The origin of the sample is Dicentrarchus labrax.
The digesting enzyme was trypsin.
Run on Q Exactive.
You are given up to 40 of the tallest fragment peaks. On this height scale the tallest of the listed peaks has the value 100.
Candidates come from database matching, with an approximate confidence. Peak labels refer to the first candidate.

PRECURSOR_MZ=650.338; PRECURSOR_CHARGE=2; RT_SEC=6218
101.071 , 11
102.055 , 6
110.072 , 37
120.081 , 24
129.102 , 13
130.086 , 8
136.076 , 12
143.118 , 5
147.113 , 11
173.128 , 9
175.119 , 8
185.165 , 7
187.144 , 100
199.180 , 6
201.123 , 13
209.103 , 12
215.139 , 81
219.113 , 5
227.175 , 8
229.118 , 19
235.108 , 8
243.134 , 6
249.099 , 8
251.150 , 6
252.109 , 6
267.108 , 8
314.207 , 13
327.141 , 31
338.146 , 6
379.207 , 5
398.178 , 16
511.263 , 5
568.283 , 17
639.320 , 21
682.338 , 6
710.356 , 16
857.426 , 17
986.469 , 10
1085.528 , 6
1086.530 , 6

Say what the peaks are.
327.141: y3+ | 398.178: y4+ | 511.263: y5+ | 568.283: y6+ | 639.320: y7+ | 710.356: y8+ | 857.426: y9+ | 986.469: y10+ | 1085.528: y11+ | 215.139: b2+ | 314.207: b3+ | 187.144: a2+ | 201.123: int VE-CO | 209.103: int AH | 219.113: int FA | 229.118: int VE | 252.109: int HN | 379.207: int GLAH | 102.055: imm(E) | 110.072: imm(H) | 120.081: imm(F) | 1086.530: y11+ 13C

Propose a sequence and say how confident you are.
TLVEFAAGLAHNG
Conf.: very strong

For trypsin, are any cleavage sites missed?
Zero missed sites.